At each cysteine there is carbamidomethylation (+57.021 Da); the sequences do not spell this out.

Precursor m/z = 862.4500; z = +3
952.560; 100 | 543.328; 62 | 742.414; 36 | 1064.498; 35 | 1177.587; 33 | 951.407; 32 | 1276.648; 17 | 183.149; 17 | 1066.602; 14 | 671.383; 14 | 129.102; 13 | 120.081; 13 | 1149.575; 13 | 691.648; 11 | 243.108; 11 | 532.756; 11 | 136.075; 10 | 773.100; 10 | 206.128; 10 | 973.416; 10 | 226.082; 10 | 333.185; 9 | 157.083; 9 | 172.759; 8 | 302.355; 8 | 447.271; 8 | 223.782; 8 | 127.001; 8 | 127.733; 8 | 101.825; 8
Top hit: SGERTYQELLVN(+0.98)QNPIAQPLASR
Conf.: long shot, 35%
Runners-up: SGERTYQELLVNQ(+0.98)NPIAQPLASR - long shot, 30%; SGERTYQELLVNQNPIAQPLASR selected as M+1 - long shot, 20%; none of these - long shot, 15%
From protein: H/ACA ribonucleoprotein complex subunit 2 (NHP2, Q9NX24)
Precursor neutral mass: 2584.328 Da
Ion assignments (top candidate):
mz,ion
136.075,Imm-Y
243.108,internal-QN
333.185,y3
532.756,b9++
543.328,y5
671.383,y6
742.414,y7
951.407,b8
952.560,y9
1064.498,b9
1066.602,y10
1177.587,b10
1276.648,b11

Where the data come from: The sample material stems from Homo sapiens. The study maps proteome changes in primary human peripheral blood mononuclear cells after inflammatory stimulation and after treatment of activated cells with the glucocorticoid dexamethasone. This dataset holds the nuclear protein fraction of stimulated, dexamethasone-treated cells from three donors, each split into four fractions and measured twice. The sample: material: peripheral blood mononuclear cells; treatment: inflammatory stimulation plus dexamethasone; extract: nuclear proteins; method: Q Exactive LC-MS/MS. Fragmentation was carried out by HCD.